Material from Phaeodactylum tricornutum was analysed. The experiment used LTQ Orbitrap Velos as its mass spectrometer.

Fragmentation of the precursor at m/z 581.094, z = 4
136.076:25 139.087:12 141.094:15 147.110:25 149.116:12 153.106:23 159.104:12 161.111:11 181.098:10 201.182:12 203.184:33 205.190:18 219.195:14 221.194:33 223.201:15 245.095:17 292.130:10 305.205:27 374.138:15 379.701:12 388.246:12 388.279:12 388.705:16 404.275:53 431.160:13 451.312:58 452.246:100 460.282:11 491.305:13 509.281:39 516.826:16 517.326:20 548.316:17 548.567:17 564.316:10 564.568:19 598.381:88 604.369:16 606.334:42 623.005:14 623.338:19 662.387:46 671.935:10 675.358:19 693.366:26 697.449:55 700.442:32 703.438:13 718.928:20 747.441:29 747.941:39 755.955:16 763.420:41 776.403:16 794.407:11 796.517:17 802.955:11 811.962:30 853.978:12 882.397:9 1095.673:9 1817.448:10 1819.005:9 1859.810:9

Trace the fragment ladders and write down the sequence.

The precursor ion at m/z 581.094 carries charge 4+, so its neutral mass is 2320.347 Da.

Take water plus a proton (19.018) as the start and read the y series from the C-terminus:
y1 451.312: +432.294 = K(+304.21)
y2 598.381: +147.069 = F
y3 697.449: +99.068 = V
y4 796.517: +99.068 = V
Step from the last y ion to MH+: 1524.84 = an open gap

From the N-terminus, the b series, with one proton (1.007) as its origin:
b1 404.275: +403.268 = V with the terminal +304.21
b2 491.305: +87.030 = S
b3 606.334: +115.029 = D
b4 693.366: +87.032 = S
b5 794.407: +101.041 = T

The complement of y 796.517 lies 731.44 from b 794.407: an open gap

Putting the steps together: (+304.21)-VSDST[gap 731.44]VVFK(+304.21). This is not a full sequence.

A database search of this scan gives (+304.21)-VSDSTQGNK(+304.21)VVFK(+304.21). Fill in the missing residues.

The gap of 731.44 is QGNK(+304.21), calculated 731.423.
Its calculated mass is 2320.352 Da, and the precursor gives 2320.347.

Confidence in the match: 0.99
Assigned peaks: 598.381 -> y2, 451.312 -> y1, 697.449 -> y3, 404.275 -> b1, 606.334 -> b3, 763.420 -> b9^2, 700.442 -> y7^2, 305.205 -> whole tag, 693.366 -> b4, 675.358 -> b4-H2O, 796.517 -> y4, 755.955 -> y8-NH3^2, 776.403 -> b5-H2O, 604.369 -> internal GNK(+304.21), 491.305 -> b2, 703.438 -> internal GNK(+304.21)V, 853.978 -> b11-NH3^2, 794.407 -> b5, 671.935 -> y6^2